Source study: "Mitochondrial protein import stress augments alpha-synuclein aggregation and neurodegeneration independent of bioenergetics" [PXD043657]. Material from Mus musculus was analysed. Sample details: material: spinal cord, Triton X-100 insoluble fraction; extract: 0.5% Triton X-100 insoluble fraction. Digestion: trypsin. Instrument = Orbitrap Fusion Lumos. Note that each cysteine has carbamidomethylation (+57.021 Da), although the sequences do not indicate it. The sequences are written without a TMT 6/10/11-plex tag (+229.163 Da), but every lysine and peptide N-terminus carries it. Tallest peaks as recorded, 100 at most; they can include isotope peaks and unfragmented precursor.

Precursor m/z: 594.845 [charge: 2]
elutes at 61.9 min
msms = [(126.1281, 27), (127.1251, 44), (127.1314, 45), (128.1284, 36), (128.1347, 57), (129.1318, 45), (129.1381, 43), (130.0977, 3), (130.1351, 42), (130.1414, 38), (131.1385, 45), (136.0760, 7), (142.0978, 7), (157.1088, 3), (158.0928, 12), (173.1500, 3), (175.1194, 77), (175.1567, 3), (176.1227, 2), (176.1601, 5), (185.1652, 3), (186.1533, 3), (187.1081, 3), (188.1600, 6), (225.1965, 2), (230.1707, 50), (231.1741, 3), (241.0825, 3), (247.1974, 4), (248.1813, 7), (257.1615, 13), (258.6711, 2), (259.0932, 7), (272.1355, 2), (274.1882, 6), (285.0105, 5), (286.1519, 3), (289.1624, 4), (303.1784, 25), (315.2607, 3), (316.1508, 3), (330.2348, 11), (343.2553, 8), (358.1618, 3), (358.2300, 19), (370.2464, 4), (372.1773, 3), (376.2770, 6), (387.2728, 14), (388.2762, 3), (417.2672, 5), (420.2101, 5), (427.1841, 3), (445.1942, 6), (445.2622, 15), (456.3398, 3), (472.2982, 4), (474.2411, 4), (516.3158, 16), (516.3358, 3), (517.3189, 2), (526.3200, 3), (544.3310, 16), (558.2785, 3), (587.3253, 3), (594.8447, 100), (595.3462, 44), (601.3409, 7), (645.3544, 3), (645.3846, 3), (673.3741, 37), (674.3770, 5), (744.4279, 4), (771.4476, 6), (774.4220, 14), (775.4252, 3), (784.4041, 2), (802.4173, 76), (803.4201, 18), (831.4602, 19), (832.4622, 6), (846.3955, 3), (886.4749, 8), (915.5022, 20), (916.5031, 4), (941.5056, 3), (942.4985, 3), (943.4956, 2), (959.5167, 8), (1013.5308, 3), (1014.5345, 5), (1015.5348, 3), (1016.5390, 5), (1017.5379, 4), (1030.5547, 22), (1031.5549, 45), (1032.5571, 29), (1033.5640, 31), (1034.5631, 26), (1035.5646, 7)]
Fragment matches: 175.1194 y_1 +R; 274.1882 y_2 +V; 387.2728 y_3 +I; 516.3158 y_4 +E; 645.3544 y_5 +E; 744.4279 y_6 +V; 831.4602 y_7 +S; 358.2300 b_1 +Q; 445.2622 b_2 +S; 544.3310 b_3 +V; 673.3741 b_4 +E; 802.4173 b_5 +E; 915.5022 b_6 +I; 157.1088 y_1-H2O; 158.0928 y_1-NH3; 257.1615 y_2-NH3; 370.2464 y_3-NH3; 526.3200 b_3-H2O; 784.4041 b_5-H2O; 330.2348 a_1; 417.2672 a_2; 516.3358 a_3; 774.4220 a_5; 594.8447 p(2+); 187.1081 internal-SV; 241.0825 internal-EE-H2O; 259.0932 internal-EE; 316.1508 internal-SVE; 358.1618 internal-VEE; 372.1773 internal-EEI; 445.1942 internal-SVEE; 230.1707 tag ion; 126.1281 reporter; 127.1251 reporter; 127.1314 reporter; 128.1284 reporter; 128.1347 reporter; 129.1318 reporter; 129.1381 reporter; 130.1351 reporter; 130.1414 reporter; 131.1385 reporter; 176.1227 y_1 13C; 231.1741 tag ion 13C; 388.2762 y_3 13C; 517.3189 y_4 13C; 595.3462 p(2+) 13C; 674.3770 b_4 13C; 775.4252 a_5 13C; 803.4201 b_5 13C; 832.4622 y_7 13C; 916.5031 b_6 13C
Top candidate: QSVEEIVR
Match confidence: very strong
Calculated mass: 1187.6713 Da; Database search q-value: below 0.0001; From protein: Phosphoglucomutase-like protein 5 (Pgm5, Q8BZF8); Observed mass: 1187.675 Da